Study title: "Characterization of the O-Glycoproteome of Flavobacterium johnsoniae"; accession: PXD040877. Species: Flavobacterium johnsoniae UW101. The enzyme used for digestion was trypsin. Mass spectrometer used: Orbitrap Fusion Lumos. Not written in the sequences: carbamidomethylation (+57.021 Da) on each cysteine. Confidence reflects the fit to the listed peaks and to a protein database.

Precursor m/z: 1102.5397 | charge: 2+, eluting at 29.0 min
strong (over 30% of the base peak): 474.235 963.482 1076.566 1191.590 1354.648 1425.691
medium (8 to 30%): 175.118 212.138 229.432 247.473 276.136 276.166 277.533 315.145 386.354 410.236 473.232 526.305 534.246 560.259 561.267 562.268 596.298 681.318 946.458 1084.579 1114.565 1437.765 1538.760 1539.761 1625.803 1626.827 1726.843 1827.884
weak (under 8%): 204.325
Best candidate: M(ox)KTTTSLAYDIPGKFEETR
Reliability: 0.99
Modifications: oxidation on M1; Elemental formula: C96H154N24O33S; Monoisotopic mass: 2203.0831 Da; Mass error: -8.3 ppm; Bond coverage: 14 of 18; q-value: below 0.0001; Protein: Glucosamine-6-phosphate deaminase (nagB, A5FAF3); Protein positions: 1-19; Protein's organism: Flavobacterium johnsoniae
Interpreted peaks: y1 (175.12); b2-CH4SO (212.14); b2 (276.14); y2 (276.17); y4 (534.25); b5-H2O (561.27); y10^2 (596.30); y5 (681.32); y8-NH3 (946.46); y8 (963.48); y9 (1076.57); y10 (1191.59); y11 (1354.65); y12 (1425.69); y13 (1538.76); y13+i (1539.76); y14 (1625.80); y15 (1726.84); y16 (1827.88)